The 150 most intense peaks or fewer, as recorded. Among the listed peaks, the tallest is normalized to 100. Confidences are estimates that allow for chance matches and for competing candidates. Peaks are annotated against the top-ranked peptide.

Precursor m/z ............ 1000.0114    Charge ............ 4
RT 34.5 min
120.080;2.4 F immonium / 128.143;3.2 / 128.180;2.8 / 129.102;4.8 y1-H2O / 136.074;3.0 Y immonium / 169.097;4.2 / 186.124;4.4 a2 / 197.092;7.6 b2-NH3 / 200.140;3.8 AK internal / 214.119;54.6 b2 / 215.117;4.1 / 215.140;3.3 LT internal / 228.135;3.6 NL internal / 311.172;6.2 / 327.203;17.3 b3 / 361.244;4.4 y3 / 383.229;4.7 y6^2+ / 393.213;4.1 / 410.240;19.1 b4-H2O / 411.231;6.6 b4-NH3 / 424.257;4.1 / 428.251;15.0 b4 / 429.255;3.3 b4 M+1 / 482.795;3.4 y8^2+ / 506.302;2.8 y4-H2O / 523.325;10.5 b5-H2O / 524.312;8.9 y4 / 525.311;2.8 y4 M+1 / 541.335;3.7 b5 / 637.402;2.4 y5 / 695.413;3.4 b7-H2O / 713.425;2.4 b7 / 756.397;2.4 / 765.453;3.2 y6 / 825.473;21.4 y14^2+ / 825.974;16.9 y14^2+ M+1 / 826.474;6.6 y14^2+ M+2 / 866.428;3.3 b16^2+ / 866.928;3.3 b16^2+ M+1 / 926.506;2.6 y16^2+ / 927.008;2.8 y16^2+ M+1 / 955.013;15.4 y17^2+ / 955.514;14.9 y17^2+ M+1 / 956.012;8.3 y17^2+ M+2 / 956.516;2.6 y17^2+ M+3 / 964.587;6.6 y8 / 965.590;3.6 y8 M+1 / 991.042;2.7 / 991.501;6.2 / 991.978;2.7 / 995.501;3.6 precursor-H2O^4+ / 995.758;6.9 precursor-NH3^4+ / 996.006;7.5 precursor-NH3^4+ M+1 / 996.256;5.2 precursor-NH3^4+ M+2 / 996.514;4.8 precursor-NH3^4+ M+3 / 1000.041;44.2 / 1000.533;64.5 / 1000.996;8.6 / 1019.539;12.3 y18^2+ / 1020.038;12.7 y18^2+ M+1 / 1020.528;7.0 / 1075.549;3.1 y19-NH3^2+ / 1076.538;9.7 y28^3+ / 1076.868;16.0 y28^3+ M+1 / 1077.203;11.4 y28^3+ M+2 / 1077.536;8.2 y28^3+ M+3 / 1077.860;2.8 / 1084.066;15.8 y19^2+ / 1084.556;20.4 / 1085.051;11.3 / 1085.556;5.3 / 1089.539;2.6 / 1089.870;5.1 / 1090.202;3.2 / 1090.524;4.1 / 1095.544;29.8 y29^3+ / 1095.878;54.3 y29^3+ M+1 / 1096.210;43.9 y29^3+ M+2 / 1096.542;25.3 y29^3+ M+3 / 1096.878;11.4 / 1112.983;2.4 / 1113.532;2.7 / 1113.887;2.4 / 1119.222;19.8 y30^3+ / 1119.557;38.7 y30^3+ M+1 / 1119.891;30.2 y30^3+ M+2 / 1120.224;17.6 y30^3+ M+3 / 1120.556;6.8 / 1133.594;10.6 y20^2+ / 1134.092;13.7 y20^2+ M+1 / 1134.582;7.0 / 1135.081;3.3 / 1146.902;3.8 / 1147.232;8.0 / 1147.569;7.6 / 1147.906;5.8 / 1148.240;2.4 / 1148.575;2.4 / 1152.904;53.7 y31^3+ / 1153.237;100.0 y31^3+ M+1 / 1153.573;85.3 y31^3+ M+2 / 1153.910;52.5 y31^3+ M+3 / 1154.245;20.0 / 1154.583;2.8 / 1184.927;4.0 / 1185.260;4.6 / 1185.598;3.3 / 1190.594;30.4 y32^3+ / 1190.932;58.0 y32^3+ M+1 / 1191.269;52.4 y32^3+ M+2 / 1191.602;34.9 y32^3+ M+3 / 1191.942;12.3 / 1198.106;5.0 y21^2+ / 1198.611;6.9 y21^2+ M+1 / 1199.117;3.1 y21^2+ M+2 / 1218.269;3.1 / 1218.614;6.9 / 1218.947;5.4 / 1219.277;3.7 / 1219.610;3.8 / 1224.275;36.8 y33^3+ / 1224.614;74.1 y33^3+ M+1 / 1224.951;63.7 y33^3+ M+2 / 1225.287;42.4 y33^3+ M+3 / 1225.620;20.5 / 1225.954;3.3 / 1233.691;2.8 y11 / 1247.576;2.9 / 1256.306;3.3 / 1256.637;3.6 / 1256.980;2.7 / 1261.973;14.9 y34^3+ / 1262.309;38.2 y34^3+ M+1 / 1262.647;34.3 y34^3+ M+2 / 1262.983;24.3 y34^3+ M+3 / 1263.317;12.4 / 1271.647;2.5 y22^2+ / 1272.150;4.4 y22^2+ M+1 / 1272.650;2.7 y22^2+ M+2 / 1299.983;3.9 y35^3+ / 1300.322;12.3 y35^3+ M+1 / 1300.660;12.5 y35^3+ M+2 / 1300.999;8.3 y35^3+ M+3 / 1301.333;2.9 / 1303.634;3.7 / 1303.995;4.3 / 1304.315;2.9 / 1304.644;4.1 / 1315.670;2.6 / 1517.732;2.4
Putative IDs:
1) VNLTITAGPERDTSFEVEEGSDFRIPGDAKQIYTLK - 99%
Error: +1.2 ppm; Share of listed intensity explained: 79%; Backbone bonds with an ion: 22 of 35; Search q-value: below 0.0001; Protein's organism: Akkermansia muciniphila; Precursor neutral mass: 3996.016 Da

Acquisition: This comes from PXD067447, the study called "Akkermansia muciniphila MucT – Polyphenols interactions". The biological source of the sample is Akkermansia muciniphila ATCC BAA-835. Recorded for this sample: strain: MucT (ATCC BAA-835); material: cells; medium: basal medium; treatment: vehicle control; time: 12 h. The protease used was trypsin. These are HCD spectra acquired on Orbitrap Exploris 480.